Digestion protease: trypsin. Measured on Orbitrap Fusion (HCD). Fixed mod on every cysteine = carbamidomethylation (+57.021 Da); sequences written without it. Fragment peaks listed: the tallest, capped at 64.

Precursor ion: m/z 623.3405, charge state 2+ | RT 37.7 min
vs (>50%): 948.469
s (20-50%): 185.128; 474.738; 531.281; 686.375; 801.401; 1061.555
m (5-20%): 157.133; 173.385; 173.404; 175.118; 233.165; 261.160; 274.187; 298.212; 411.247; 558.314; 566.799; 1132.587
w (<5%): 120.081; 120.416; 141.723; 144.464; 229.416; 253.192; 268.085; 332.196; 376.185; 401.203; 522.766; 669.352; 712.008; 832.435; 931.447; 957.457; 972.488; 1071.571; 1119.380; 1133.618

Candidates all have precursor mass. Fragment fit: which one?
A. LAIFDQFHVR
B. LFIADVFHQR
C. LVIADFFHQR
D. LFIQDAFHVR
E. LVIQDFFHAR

Candidate A. Ion types: b and y; matched: 17 for A, 8 for B, 4 for C, 9 for D and 4 for E.

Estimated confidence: near certain
Fragment assignments: 175.118 y1+; 274.187 y2+; 411.247 y3+; 558.314 y4+; 686.375 y5+; 801.401 y6+; 401.203 y6++; 948.469 y7+; 474.738 y7++; 1061.555 y8+; 531.281 y8++; 1132.587 y9+; 566.799 y9++; 185.128 b2+; 298.212 b3+; 972.488 b8+; 1071.571 b9+; 669.352 y5-NH3+; 931.447 y7-NH3+; 522.766 y8-NH3++; 157.133 a2+; 233.165 int. IF-CO; 261.160 int. IF; 332.196 int. AIF; 376.185 int. IFD; 120.081 imm(F)